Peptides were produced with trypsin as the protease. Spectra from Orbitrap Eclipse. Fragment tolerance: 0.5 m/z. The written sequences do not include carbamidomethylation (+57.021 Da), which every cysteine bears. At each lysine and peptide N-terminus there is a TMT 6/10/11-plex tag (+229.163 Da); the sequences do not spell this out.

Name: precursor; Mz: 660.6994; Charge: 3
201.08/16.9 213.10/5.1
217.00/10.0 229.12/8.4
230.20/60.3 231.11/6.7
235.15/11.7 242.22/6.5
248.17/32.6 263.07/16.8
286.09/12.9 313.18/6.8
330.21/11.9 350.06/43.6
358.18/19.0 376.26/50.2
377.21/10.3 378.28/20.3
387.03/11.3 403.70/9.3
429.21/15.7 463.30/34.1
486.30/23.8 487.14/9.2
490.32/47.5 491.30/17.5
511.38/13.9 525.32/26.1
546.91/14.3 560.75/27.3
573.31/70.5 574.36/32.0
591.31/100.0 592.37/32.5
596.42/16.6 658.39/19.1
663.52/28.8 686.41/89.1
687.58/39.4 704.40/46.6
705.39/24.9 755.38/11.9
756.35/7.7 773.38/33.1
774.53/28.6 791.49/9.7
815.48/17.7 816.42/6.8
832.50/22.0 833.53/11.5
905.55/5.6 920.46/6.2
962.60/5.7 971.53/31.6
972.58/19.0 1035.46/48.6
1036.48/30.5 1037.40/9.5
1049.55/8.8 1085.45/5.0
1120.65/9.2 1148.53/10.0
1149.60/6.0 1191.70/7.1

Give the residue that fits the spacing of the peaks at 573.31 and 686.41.
The gap comes to 113.10. The residue that fits is leucine or isoleucine (L/I), residue mass 113.08.

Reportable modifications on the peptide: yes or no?
Yes, the peptide is modified: oxidation on M7.

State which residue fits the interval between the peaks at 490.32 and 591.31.
A residue mass of 101.05, that of threonine (T), matches the observed gap of 100.99.

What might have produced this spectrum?
QAGSISM(+15.99)DLQLTNK [near certain]

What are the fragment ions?
330.21 (a1) | 358.18 (b1) | 376.26 (y1) | 377.21 (y1 M+1) | 429.21 (b2) | 486.30 (b3) | 487.14 (b3 M+1) | 490.32 (y2) | 491.30 (y2 M+1) | 573.31 (b4) | 574.36 (b4 M+1) | 591.31 (y3) | 592.37 (y3 M+1) | 658.39 (a5) | 686.41 (b5) | 687.58 (b5 M+1) | 704.40 (y4) | 705.39 (y4 M+1) | 755.38 (b6-H2O) | 773.38 (b6) | 815.48 (y5-NH3) | 816.42 (y5-NH3 M+1) | 832.50 (y5) | 833.53 (y5 M+1) | 920.46 (b7) | 1035.46 (b8) | 1036.48 (b8 M+1) | 1148.53 (b9) | 1149.60 (b9 M+1)

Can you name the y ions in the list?
y1, y2, y3, y4 and y5.

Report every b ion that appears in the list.
b1, b2, b3, b4, b5, b6, b7, b8 and b9.

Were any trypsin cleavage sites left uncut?
Missed sites: 0.

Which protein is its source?
AP-1 complex subunit beta-1 (Ap1b1, O35643), residues 738 to 751.